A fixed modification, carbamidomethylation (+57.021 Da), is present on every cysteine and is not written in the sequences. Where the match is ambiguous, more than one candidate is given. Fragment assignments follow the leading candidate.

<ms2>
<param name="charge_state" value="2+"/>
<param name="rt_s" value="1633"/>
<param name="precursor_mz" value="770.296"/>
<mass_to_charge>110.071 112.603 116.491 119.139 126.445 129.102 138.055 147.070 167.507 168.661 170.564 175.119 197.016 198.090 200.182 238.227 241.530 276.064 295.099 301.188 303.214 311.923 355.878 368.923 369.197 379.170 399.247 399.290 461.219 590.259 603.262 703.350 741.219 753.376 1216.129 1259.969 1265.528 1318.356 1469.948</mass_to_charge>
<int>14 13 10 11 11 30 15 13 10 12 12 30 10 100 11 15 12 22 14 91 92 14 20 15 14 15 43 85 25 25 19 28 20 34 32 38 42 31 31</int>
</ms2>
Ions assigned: y3 at 301.188; y4 at 461.219; y5 at 590.259; y6 at 703.350; b2 at 276.064; y1-H2O at 129.102
Match: CDTEGNCIECPGK, 0.90
Elemental formula: C58H94N18O25S3
Calculated mass: 1538.5800 Da
Intensity explained: 20%
Bond coverage: 5 of 12
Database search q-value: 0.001
Measured neutral mass: 1538.577 Da
Order not fixed by the main ion series: C1-D2, T3-C7, P11-K13

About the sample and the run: Taxon: Schistosoma mansoni. Peptides were produced with trypsin as the protease. Spectra from Q Exactive HF.